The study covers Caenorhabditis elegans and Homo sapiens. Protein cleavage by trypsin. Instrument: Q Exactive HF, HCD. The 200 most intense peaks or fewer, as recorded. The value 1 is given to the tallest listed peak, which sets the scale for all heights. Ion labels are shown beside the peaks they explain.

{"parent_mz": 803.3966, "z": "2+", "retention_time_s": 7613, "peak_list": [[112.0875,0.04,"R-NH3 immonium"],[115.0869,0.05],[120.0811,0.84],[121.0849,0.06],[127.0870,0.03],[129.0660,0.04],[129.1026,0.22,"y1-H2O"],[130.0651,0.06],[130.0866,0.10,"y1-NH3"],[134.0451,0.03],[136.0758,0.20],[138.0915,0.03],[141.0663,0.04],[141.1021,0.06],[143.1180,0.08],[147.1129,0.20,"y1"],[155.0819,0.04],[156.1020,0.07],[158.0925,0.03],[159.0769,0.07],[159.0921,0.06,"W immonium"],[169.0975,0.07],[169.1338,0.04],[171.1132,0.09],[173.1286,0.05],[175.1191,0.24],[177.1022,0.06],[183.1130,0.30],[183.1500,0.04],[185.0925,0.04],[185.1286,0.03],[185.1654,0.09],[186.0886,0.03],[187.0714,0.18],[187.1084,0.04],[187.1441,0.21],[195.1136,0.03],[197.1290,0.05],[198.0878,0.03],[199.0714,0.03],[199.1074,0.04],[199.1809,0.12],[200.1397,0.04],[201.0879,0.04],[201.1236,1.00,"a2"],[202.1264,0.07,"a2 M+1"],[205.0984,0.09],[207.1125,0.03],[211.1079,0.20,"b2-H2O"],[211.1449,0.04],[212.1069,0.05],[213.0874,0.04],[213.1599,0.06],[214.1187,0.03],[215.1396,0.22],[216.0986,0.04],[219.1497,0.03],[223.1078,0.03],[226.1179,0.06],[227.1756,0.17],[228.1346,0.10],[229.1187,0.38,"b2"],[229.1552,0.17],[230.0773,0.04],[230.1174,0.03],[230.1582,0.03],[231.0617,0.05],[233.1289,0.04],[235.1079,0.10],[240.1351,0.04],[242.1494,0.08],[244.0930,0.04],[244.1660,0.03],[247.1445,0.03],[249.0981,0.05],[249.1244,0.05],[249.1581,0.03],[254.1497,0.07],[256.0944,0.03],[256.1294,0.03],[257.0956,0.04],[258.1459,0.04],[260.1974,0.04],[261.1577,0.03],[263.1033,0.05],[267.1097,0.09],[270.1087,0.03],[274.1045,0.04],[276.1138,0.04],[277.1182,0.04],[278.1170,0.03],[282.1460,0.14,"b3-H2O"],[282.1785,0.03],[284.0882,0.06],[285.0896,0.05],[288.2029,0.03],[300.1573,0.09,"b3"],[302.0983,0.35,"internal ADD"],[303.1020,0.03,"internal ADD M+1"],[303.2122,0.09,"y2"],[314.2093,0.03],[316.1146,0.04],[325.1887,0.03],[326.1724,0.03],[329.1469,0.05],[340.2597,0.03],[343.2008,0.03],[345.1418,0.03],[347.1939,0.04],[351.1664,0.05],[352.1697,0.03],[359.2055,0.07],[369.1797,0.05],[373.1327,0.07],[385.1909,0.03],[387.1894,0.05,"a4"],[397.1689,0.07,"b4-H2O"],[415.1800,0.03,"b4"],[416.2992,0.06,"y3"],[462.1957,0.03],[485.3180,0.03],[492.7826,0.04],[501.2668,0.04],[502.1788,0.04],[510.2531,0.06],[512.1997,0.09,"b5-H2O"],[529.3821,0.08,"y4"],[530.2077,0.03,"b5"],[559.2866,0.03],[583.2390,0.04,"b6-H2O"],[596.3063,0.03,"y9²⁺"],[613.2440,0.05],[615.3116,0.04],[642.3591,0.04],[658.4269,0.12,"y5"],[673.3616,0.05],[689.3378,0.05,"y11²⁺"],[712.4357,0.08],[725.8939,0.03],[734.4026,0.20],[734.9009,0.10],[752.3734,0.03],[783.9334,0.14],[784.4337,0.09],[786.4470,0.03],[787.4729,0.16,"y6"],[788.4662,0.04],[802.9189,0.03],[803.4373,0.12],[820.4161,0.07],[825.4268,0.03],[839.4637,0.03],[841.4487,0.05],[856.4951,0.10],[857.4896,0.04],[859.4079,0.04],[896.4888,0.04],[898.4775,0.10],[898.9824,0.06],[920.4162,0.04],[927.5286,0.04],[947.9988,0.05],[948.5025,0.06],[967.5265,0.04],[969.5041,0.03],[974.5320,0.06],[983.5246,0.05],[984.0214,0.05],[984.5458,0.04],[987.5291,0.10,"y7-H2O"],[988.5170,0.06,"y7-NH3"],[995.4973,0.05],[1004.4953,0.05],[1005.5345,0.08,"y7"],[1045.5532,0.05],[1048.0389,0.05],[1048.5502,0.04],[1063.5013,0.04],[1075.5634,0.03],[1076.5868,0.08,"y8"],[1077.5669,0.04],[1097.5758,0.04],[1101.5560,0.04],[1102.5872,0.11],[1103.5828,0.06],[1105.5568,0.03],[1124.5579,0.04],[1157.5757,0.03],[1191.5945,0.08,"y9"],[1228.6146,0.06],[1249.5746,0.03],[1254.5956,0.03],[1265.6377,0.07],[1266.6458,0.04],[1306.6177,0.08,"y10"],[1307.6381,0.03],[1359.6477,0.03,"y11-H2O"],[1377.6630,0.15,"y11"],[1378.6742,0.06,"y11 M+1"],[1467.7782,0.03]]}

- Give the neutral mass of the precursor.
  From (m/z − 1.00728) × 2 we get 1604.779 Da.

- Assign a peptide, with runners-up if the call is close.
  EVADDAW[Dioxidation]EELLRK
Posterior probability: 90%
Runners-up: n/a

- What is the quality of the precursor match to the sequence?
  The theoretical value, m/z 803.3914, yields a relative error of +6.5 ppm.